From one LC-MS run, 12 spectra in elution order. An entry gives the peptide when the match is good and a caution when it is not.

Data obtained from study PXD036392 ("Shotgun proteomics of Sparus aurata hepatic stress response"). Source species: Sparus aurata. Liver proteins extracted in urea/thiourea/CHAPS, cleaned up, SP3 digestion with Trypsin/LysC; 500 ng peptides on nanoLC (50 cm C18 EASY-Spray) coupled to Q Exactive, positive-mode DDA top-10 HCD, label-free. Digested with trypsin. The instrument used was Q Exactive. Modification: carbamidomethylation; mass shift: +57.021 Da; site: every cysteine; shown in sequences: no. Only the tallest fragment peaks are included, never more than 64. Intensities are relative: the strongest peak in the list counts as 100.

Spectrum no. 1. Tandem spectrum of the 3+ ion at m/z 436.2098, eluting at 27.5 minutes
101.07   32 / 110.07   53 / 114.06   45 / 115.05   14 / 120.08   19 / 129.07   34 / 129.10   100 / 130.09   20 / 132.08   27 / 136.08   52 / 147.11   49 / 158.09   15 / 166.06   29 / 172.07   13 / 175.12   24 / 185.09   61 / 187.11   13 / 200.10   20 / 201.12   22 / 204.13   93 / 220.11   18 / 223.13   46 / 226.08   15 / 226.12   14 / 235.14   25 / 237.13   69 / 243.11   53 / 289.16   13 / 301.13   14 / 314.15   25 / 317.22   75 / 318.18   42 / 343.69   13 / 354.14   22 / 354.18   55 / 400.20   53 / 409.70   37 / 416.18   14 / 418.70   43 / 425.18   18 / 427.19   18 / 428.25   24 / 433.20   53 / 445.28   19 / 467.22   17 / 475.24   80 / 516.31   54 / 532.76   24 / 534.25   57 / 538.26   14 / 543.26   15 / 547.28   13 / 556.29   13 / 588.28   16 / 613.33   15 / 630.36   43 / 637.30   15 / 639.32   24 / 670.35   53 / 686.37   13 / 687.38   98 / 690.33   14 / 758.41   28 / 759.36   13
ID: NQDLEFDRNR
Est. probability: 99%
Precursor error: +1.1 ppm
Matched intensity: 23%
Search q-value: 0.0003
Protein's organism: Sparus aurata
Peak labels: imm. Q (101.07), imm. F (120.08), y1-NH3 (158.09), y1 (175.12), y3^2+ (223.13), b2-NH3 (226.08), b2 (243.11), y2 (289.16), y5^2+ (354.18), y6-H2O^2+ (409.70), y6^2+ (418.70), y7^2+ (475.24), y8^2+ (532.76), y4-NH3 (543.26), y9-NH3^2+ (588.28), y5-NH3 (690.33)

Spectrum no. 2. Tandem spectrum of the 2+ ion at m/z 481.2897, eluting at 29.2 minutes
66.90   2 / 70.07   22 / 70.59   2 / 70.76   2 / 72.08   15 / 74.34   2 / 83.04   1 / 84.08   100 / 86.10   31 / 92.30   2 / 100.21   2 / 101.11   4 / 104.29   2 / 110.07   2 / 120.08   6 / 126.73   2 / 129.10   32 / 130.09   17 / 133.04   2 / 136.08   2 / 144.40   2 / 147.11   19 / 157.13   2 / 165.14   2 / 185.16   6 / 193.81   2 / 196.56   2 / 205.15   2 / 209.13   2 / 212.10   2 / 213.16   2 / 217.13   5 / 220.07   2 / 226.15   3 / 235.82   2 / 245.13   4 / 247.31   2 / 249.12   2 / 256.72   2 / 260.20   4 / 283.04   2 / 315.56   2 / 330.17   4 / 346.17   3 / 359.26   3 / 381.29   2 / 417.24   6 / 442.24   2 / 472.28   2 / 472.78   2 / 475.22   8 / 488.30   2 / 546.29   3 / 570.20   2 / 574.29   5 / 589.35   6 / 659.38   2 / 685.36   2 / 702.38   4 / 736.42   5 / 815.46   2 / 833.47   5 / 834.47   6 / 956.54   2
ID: KPFTEVIK
Est. probability: 99%
Precursor error: +0.4 ppm
Matched intensity: 84%
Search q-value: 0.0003
Peak labels: imm. P (70.07), imm. V (72.08), imm. K-NH3 (84.08), imm. L/I (86.10), a1 (101.11), imm. F (120.08), y1-H2O (129.10), y1-NH3 (130.09), y1 (147.11), VI-CO internal (185.16), b2-NH3 (209.13), VI internal (213.16), PF-CO internal (217.13), b2 (226.15), PF internal (245.13), FT internal (249.12), y2 (260.20), TEV internal (330.17), PFT internal (346.17), y3 (359.26), y7^2+ (417.24), parent-H2O^2+ (472.28), parent-NH3^2+ (472.78), PFTE internal (475.22), y4 (488.30), PFTEV internal (574.29), y5 (589.35), b6-NH3 (685.36), b6 (702.38), y6 (736.42), b7 (815.46), y7 (833.47)

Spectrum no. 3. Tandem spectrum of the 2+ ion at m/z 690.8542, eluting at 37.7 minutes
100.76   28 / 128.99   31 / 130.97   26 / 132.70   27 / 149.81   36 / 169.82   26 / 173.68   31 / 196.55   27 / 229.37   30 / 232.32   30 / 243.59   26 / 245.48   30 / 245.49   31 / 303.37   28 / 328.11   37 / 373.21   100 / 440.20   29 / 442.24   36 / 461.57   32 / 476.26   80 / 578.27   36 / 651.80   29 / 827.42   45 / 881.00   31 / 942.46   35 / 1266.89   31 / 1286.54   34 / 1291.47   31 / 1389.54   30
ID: IIPDDGPAAASPEK
Est. probability: 60%
Peak labels: y3 (373.21), y9 (827.42), y10 (942.46)

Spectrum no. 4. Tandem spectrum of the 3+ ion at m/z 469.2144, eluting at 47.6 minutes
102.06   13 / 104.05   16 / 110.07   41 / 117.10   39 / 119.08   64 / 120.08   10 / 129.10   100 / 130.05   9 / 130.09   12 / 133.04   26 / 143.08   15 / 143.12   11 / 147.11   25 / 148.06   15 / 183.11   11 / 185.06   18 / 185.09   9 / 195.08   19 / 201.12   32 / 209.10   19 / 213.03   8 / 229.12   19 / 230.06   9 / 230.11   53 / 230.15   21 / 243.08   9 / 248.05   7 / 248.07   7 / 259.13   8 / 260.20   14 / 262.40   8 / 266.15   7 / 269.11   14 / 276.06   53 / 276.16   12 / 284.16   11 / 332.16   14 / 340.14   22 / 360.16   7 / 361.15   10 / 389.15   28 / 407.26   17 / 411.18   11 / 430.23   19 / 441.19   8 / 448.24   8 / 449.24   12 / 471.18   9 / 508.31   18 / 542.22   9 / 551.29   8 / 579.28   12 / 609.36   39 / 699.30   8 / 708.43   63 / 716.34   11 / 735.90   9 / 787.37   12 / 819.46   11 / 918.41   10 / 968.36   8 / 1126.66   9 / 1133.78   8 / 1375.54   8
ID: VCDLMAHMATKE
Est. probability: 90%
Precursor error: +1.0 ppm
Matched intensity: 18%
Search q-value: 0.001
Protein's organism: Sparus aurata
Peak labels: imm. E (102.06), imm. M (104.05), imm. H (110.07), y1-H2O (130.05), imm. C(cam) (133.04), y1 (148.06), y2-NH3 (259.13), y2 (276.16), y4-H2O (430.23), y4 (448.24), y5 (579.28), y6 (716.34), y7 (787.37), y8 (918.41)

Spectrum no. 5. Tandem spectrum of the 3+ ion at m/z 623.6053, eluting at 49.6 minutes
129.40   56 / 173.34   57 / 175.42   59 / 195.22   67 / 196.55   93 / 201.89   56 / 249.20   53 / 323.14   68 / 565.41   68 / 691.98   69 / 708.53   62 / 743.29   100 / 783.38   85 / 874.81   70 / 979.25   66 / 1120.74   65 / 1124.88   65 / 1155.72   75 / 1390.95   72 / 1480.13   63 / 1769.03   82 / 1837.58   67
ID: GAGHPCYLDDPDTWHK
Est. probability: 60%
Peak labels: b4 (323.14), b7 (743.29), y6 (783.38)

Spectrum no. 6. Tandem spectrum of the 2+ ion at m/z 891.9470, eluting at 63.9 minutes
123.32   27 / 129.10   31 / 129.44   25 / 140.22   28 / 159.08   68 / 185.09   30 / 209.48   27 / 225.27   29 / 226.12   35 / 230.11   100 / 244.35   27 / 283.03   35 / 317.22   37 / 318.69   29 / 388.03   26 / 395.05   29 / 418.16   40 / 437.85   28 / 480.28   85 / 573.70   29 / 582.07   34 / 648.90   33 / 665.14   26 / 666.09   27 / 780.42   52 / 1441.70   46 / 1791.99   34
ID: SAALSSQDGSVGGSVYLGK
Est. probability: 90%
Precursor error: -0.1 ppm
Matched intensity: 41%
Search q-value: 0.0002
Protein's organism: Sparus aurata
Peak labels: y1-H2O (129.10), b2 (159.08), b3 (230.11), y3 (317.22), SSQD internal (418.16), y4 (480.28), y8 (780.42)

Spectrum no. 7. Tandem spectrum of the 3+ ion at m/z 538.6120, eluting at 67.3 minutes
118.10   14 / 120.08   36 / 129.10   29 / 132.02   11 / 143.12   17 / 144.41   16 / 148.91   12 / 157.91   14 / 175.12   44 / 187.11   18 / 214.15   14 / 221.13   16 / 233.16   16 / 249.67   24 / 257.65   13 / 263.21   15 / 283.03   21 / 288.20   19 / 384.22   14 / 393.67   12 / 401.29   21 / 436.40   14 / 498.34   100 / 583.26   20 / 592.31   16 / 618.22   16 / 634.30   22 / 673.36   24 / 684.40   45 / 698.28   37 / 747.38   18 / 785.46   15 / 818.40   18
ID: EPMKDDLTGEPLIR
Est. probability: 90%
Precursor error: +0.7 ppm
Matched intensity: 46%
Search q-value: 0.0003
Protein's organism: Sparus aurata
Peak labels: y1 (175.12), y4^2+ (249.67), y2 (288.20), y7-H2O^2+ (384.22), y3 (401.29), y4 (498.34), b5-H2O (583.26), y6 (684.40), b6-H2O (698.28), y7 (785.46)

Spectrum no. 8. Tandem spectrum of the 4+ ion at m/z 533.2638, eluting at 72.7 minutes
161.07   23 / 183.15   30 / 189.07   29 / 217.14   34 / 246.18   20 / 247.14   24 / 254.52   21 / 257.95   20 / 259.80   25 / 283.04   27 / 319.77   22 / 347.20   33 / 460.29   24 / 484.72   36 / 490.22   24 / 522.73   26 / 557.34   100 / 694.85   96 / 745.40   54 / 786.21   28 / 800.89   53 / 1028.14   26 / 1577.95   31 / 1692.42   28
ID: LGMLDPDERDKDGMPLTAR
Est. probability: 90%
Precursor error: +0.7 ppm
Matched intensity: 49%
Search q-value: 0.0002
Protein's organism: Sparus aurata
Peak labels: GM-CO internal (161.07), GM internal (189.07), y3 (347.20), y4 (460.29), y5 (557.34), y12^2+ (694.85), y7 (745.40), y14^2+ (800.89)

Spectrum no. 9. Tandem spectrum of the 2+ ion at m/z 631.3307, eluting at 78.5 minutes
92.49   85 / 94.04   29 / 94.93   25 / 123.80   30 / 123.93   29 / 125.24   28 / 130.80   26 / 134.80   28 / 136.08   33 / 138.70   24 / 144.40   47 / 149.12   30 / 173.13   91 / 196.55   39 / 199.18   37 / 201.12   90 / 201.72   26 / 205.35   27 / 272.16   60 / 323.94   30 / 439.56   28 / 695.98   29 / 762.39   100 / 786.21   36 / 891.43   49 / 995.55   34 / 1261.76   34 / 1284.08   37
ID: SLAVEWASSGVR
Est. probability: 90%
Precursor error: +0.5 ppm
Matched intensity: 33%
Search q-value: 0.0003
Protein's organism: Sparus aurata
Peak labels: a2 (173.13), b2 (201.12), b3 (272.16), y7 (762.39), y8 (891.43)

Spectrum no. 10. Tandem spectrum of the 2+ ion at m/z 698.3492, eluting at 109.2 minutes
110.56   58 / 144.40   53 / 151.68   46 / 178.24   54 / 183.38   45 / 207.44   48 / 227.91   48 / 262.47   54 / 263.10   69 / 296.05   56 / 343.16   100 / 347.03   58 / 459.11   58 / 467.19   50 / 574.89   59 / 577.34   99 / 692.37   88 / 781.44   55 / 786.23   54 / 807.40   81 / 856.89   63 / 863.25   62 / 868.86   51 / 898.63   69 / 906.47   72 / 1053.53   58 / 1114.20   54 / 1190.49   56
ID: LNDFVDDAAFIR
Est. probability: 90%
Precursor error: +0.6 ppm
Matched intensity: 29%
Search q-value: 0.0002
Protein's organism: Sparus aurata
Peak labels: b3 (343.16), y5 (577.34), y6 (692.37), y7 (807.40), y8 (906.47), y9 (1053.53)

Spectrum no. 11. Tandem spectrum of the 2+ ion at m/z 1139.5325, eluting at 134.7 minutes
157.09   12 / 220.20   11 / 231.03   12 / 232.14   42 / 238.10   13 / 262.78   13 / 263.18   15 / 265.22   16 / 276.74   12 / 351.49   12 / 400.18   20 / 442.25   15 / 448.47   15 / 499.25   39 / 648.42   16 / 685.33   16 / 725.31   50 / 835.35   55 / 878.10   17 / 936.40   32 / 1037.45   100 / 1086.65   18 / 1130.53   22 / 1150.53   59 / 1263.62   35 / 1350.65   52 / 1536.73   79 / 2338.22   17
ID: QDPSTNVWSLITTGTTNDDGR
Est. probability: 90%
Precursor error: -0.2 ppm
Matched intensity: 74%
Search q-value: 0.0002
Protein's organism: Sparus aurata
Peak labels: y2 (232.14), PSTN internal (400.18), PSTNV internal (499.25), PSTNVW internal (685.33), b7-NH3 (725.31), y8 (835.35), y9 (936.40), y10 (1037.45), parent-H2O^2+ (1130.53), y11 (1150.53), y12 (1263.62), y13 (1350.65), y14 (1536.73)

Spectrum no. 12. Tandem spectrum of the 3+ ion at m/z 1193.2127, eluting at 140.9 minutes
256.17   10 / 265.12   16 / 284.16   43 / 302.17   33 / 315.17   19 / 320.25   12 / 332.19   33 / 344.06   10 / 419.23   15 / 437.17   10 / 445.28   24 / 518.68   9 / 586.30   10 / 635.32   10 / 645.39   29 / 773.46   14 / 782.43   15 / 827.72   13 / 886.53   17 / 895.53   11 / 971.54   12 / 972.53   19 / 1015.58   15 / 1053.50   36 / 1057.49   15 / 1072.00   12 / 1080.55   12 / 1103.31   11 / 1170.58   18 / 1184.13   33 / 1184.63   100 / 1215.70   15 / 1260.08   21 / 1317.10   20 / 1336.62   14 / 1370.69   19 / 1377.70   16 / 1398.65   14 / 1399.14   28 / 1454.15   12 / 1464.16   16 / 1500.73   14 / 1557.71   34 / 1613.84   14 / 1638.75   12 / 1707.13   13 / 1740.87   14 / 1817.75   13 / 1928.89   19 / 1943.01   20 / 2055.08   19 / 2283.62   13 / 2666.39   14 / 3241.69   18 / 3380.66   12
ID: SLTYSTEYDEFVVDSYRWPADSMTVQSCKL
Est. probability: 90%
Precursor error: +2.7 ppm
Matched intensity: 25%
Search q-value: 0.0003
Protein's organism: Sparus aurata
Peak labels: b3-H2O (284.16), b3 (302.17), VQS internal (315.17), y5 (635.32), y9 (1053.50), y18^2+ (1072.00), y22^2+ (1317.10), y12 (1336.62), y23^2+ (1398.65), y23^2+ iso1 (1399.14), y24-H2O^2+ (1454.15), y16 (1928.89)